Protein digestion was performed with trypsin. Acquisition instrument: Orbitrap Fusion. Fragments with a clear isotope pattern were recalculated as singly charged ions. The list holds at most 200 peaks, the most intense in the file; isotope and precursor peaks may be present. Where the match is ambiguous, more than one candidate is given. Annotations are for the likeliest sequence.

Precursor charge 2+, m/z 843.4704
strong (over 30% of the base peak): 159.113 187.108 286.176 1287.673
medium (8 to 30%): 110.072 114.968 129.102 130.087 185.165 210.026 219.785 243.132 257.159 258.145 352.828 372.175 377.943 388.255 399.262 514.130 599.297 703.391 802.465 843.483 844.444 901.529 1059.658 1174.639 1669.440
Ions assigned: 388.255 -> y3 +LQK, 703.391 -> y6 +DTV, 802.465 -> y7 +V, 901.529 -> y8 +V, 1287.673 -> y11 +EEQ, 187.108 -> b2 +SV, 286.176 -> b3 +V, 399.262 -> b4 +L, 129.102 -> y1-H2O, 130.087 -> y1-NH3, 257.159 -> y2-H2O, 258.145 -> y2-NH3, 159.113 -> a2, 243.132 -> int. LE, 372.175 -> int. LEE
Putative IDs:
1) SVVLEEQVVDTVLQK [99%]
Modified residues: none
Intensity explained: 70%
Backbone bonds with an ion: 7 of 14
Precursor neutral mass: 1684.926 Da
Order not fixed by the main ion series: S1-V2, E5-Q7, D10-V12, L13-K15